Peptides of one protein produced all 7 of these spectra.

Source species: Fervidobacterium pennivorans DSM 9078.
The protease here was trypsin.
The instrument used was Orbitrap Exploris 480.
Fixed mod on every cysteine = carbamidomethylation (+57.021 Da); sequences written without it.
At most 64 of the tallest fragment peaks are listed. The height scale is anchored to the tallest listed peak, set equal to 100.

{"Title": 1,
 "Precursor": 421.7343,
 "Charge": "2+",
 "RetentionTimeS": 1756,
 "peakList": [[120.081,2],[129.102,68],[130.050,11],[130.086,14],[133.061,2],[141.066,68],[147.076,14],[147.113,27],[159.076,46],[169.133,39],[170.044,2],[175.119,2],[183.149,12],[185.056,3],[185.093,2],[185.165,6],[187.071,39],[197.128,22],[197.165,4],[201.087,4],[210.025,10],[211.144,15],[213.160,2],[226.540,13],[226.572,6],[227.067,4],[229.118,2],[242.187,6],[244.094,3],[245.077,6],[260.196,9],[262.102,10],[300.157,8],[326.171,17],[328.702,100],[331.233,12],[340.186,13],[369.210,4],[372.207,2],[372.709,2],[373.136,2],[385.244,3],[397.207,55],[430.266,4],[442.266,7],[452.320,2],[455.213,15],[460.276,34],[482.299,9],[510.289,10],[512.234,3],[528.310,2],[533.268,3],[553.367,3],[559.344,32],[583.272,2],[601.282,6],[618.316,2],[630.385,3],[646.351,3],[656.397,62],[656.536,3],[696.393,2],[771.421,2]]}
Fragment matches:
147.11  y1 +K
260.20  y2 +I
331.23  y3 +A
460.28  y4 +E
559.34  y5 +V
656.40  y6 +P
328.70  y6^2
771.42  y7 +D
187.07  b2 +AD
512.23  b5 +PVE
583.27  b6 +A
129.10  y1-18
130.09  y1-17
242.19  y2-18
442.27  y4-18
159.08  a2
169.13  int PV-28
197.13  int PV
201.09  int EA
229.12  int VE
300.16  int VEA
326.17  int PVE
397.21  int PVEA
510.29  int PVEAI
Match: ADPVEAIK (firm)

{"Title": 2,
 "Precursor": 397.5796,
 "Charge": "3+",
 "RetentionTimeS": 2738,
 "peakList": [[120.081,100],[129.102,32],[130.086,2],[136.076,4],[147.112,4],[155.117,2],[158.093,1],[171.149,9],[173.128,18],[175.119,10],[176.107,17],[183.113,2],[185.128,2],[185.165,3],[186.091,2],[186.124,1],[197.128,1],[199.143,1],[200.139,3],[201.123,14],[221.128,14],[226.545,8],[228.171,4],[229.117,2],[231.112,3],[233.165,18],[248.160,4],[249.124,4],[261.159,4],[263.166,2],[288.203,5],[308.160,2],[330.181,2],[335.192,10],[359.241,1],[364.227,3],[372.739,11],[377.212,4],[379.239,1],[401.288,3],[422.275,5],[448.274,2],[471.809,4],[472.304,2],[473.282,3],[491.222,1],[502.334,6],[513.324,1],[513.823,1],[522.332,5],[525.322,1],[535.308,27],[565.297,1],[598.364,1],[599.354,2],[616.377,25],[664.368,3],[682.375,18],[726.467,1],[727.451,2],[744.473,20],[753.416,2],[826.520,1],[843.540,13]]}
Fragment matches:
175.12  y1 +R
288.20  y2 +L
401.29  y3 +L
502.33  y4 +T
616.38  y5 +N
744.47  y6 +K
372.74  y6^2
843.54  y7 +V
422.28  y7^2
471.81  y8^2 +V
522.33  y9^2 +T
249.12  b2 +FT
158.09  y1-17
598.36  y5-18
599.35  y5-17
726.47  y6-18
727.45  y6-17
364.23  y6-17^2
826.52  y7-17
513.32  y9-18^2
513.82  y9-17^2
231.11  b2-18
330.18  b3-18
221.13  a2
171.15  int VV-28
173.13  int TV-28
183.11  int TV-18
199.14  int VV
201.12  int TV
228.17  int VK
120.08  imm(F)
Match: FTVVKNTLLR (firm)
Probably mixed in: LFSISTK, 2+, precursor 398.23. Ions: y1 147.11, y2 248.16, b2 261.16, y3 335.19, y4 448.27, y5 535.31, y6 682.38

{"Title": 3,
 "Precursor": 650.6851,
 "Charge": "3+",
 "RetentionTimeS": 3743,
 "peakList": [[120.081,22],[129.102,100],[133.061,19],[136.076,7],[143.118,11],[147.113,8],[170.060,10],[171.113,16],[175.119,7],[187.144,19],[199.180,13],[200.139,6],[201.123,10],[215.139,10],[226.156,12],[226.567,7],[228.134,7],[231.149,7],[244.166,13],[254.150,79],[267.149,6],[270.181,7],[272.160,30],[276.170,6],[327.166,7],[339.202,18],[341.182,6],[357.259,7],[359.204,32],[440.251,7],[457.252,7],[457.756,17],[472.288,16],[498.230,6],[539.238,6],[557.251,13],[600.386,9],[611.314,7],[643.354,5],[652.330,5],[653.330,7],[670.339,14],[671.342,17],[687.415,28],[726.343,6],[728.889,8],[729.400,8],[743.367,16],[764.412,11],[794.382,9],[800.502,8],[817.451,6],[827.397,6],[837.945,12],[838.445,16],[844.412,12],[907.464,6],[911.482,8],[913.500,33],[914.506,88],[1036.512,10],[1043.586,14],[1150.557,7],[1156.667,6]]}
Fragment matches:
175.12  y1 +R
359.20  y3 +PS
472.29  y4 +L
600.39  y5 +K
687.42  y6 +S
800.50  y7 +L
1043.59  y9 +EN
1156.67  y10 +L
728.89  y13^2 +GDQ
764.41  y14^2 +A
837.95  y15^2 +F
911.48  y16^2 +F
276.17  b2 +KF
794.38  b7
907.46  b8 +L
1036.51  b9 +E
1150.56  b10 +N
228.13  y4-17^2
267.15  b5-18^2
120.08  imm(F)
838.45  y15^2 isotope
Match: KFFAGDQLENLSKLPSR (firm)

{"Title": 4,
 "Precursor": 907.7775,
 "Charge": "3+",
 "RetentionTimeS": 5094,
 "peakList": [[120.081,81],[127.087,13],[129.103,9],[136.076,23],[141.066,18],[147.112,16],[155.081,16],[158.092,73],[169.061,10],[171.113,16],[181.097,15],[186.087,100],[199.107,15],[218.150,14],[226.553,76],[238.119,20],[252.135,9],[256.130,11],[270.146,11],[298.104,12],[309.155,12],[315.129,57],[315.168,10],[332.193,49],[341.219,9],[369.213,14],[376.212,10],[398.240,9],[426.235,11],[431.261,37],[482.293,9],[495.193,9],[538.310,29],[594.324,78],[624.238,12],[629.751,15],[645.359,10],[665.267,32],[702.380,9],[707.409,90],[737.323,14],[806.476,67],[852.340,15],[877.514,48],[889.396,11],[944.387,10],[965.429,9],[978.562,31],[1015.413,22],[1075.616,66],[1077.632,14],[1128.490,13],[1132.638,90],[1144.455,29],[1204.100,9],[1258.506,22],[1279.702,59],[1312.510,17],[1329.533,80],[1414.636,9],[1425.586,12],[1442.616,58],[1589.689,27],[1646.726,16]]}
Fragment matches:
147.11  y1 +K
218.15  y2 +A
332.19  y3 +N
431.26  y4 +V
594.32  y5 +Y
707.41  y6 +L
806.48  y7 +V
877.51  y8 +A
978.56  y9 +T
1075.62  y10 +P
538.31  y10^2
1132.64  y11 +G
1279.70  y12 +F
1204.10  y22^2
186.09  b2 +NA
315.13  b3 +E
1144.46  b10
1258.51  b11 +N
629.75  b11^2
1329.53  b12 +A
665.27  b12^2
1442.62  b13 +L
1589.69  b14 +F
129.10  y1-18
315.17  y3-17
169.06  b2-17
298.10  b3-17
1312.51  b12-17
1425.59  b13-17
158.09  a2
127.09  int GP-28
155.08  int GP
171.11  int AV
181.10  int PT-18
199.11  int PT
238.12  int GPT-18
252.14  int PTA-18
256.13  int GPT
270.15  int PTA
369.21  int PTAV
645.36  int PTAVLY
120.08  imm(F)
136.08  imm(Y)
Match: NAEYDLEGHDNALFGPTAVLYVNAK (firm)

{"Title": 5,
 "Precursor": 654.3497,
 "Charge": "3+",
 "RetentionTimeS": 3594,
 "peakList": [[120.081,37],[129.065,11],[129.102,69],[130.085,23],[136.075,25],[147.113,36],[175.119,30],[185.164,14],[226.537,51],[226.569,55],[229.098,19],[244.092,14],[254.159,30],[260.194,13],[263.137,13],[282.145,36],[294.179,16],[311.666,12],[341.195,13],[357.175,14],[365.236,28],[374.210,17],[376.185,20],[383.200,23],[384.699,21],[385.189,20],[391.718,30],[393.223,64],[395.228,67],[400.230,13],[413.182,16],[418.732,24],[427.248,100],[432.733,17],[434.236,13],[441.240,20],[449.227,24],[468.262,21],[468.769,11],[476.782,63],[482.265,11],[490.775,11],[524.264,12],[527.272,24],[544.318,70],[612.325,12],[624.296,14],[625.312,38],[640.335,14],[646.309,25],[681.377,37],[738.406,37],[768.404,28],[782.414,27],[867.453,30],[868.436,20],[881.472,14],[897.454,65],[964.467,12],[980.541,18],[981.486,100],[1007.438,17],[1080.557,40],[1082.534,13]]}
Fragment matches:
147.11  y1 +K
294.18  y2 +F
395.23  y3 +T
524.26  y4 +E
625.31  y5 +T
738.41  y6 +L
867.45  y7 +E
981.49  y8 +N
1080.56  y9 +V
254.16  b2 +RP
383.20  b3 +E
640.34  b5 +KE
768.40  b6 +Q
384.70  b6^2
881.47  b7 +L
441.24  b7^2
980.54  b8 +V
490.78  b8^2
612.33  b10^2 +NE
129.10  y1-18
130.09  y1-17
964.47  y8-17
311.67  b5-18^2
376.19  b6-17^2
432.73  b7-17^2
482.27  b8-17^2
357.18  int NEL
120.08  imm(F)
Match: RPEKEQLVNELTETFK (firm)

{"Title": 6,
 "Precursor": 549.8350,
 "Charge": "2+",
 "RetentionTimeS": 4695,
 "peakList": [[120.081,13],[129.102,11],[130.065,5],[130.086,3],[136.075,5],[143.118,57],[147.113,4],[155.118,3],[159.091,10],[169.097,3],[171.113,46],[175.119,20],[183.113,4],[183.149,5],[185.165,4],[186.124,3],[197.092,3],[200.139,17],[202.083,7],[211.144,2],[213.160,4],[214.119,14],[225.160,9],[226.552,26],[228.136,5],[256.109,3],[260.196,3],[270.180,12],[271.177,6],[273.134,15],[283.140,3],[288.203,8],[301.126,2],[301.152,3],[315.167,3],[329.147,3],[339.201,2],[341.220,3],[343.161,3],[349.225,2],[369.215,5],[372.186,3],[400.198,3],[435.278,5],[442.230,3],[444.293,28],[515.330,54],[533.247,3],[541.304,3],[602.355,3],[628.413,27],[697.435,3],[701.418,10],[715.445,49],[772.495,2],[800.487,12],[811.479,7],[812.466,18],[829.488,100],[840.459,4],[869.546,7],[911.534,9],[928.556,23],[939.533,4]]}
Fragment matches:
175.12  y1 +R
288.20  y2 +L
444.29  y4 +GV
515.33  y5 +A
628.41  y6 +L
715.45  y7 +S
829.49  y8 +N
928.56  y9 +V
171.11  b2 +GL
270.18  b3 +V
271.18  y2-17
697.44  y7-18
349.23  y7-18^2
812.47  y8-17
911.53  y9-17
143.12  a2
185.17  int LV-28
186.12  int VN-28
202.08  int NS
213.16  int LV
214.12  int VN
228.14  int AGV
283.14  int VNS-18
301.15  int VNS
315.17  int NSL
341.22  int LAGV
Match: GLVNSLAGVLR (firm)

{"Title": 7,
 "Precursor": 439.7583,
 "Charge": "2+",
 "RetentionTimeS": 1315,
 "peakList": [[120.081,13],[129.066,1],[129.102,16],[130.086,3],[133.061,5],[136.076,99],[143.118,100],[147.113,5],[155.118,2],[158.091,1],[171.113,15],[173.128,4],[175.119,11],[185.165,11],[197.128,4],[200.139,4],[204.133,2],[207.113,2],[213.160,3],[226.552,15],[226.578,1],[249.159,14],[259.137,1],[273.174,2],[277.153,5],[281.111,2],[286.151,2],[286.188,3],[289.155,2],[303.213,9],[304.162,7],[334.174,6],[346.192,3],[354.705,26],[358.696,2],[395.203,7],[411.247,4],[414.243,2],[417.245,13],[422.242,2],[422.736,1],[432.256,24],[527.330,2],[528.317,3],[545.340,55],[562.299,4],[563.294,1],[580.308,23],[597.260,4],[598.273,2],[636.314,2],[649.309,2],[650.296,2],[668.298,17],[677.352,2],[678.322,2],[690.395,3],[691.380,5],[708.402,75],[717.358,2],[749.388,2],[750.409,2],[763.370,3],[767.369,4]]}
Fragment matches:
147.11  y1 +K
303.21  y2 +R
432.26  y3 +E
545.34  y4 +L
273.17  y4^2
708.40  y5 +Y
354.71  y5^2
411.25  y6^2 +L
171.11  b2 +GL
334.17  b3 +Y
129.10  y1-18
130.09  y1-17
286.19  y2-17
414.24  y3-18
527.33  y4-18
528.32  y4-17
690.40  y5-18
691.38  y5-17
346.19  y5-17^2
143.12  a2
249.16  int LY-28
277.15  int LY
286.15  int ER
562.30  int YLER
136.08  imm(Y)
Match: GLYLERK (firm)
Probably mixed in: LVASDGYR, 2+, precursor 440.73. Ions: y1 175.12, b2 213.16, y3 395.20, y5 597.26, y6 668.30, y7 767.37

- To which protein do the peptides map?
  Large ribosomal subunit protein uL10 (rplJ, H9UF11).

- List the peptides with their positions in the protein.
  RPEKEQLVNELTETFK (4-19), FTVVKNTLLR (54-63), NAEYDLEGHDNALFGPTAVLYVNAK (68-92), ADPVEAIK (93-100), GLYLERK (117-123), KFFAGDQLENLSKLPSR (123-139), GLVNSLAGVLR (156-166).

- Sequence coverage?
  Covered: 93 of 182 residues = 51%.